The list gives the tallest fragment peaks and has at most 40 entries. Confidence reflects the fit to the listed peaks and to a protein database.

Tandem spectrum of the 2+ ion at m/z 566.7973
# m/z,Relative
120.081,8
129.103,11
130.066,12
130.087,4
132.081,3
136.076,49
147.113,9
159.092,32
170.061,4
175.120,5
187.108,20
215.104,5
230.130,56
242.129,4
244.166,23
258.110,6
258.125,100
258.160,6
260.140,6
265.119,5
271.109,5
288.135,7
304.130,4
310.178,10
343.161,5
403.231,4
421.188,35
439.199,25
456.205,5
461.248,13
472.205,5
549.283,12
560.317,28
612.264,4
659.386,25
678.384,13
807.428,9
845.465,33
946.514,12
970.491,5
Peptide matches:
- WTWVVTANR [0.99]
Modified residues: none | Elemental formula: C53H77N15O13 | Theoretical neutral mass: 1131.5825 Da | Error: -2.2 ppm | Cleavages seen: 6 of 8 | Order not shown by the fragments: T6-N8
Peaks accounted for: 159.092 -> imm. W, 175.120 -> y1, 260.140 -> a2, 288.135 -> b2, 456.205 -> b3-H2O, 461.248 -> y4, 560.317 -> y5, 659.386 -> y6, 845.465 -> y7, 946.514 -> y8

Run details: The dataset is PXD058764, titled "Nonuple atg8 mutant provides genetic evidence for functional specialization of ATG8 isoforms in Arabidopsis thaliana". Sample species: Arabidopsis thaliana. The sample: strain: Col-0; material: seedlings, 7-day-old; extract: streptavidin pull-down of biotinylated proteins, on-bead trypsin digest. Proteins were cut into peptides with trypsin. The instrument was Orbitrap Exploris 480, and the fragmentation method was HCD.